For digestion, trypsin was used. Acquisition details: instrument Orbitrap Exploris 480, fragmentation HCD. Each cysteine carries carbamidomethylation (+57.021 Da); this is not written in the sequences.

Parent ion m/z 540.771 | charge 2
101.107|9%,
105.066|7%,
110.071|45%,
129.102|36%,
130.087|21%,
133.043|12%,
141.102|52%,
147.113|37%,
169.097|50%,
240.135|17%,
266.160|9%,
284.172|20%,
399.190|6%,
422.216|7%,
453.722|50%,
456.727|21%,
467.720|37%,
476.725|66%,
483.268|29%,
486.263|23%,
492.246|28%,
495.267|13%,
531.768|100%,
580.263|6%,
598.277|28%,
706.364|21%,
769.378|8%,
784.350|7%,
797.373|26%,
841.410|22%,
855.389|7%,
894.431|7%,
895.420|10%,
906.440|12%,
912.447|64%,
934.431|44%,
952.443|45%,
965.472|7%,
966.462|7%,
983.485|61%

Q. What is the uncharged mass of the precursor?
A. Neutral mass: 1079.527 Da; formula: (m/z − 1.00728) × 2.

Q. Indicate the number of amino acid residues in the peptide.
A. Peptide length = 10 residues.

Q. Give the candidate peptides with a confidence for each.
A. PAASRPGCHK (confidence 99%)

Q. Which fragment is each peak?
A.
ion	m/z
immonium K	101.11
immonium H	110.07
y1-H2O	129.10
y1-NH3	130.09
immonium C(cam)	133.04
a2	141.10
y1	147.11
b2	169.10
b3	240.14
y2-H2O	266.16
y2	284.17
b8++	399.19
y8++	456.73
b9++	467.72
b5	483.27
y9++	492.25
prec-H2O++	531.77
y5	598.28
a8	769.38
b8	797.37
y7	841.41
y8-H2O	894.43
y8-NH3	895.42
a9	906.44
y8	912.45
b9	934.43
y9-H2O	965.47
y9-NH3	966.46
y9	983.49

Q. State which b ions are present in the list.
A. b2, b3, b5, b8 and b9.

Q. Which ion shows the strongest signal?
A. m/z 531.768 is assigned as prec-H2O++, that is, the whole peptide after loss of water.

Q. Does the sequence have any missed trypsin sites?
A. No missed sites.

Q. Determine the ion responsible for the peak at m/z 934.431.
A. m/z 934.431 is assigned as b9, that is, the first 9 residues (PAASRPGCH), charge 1+.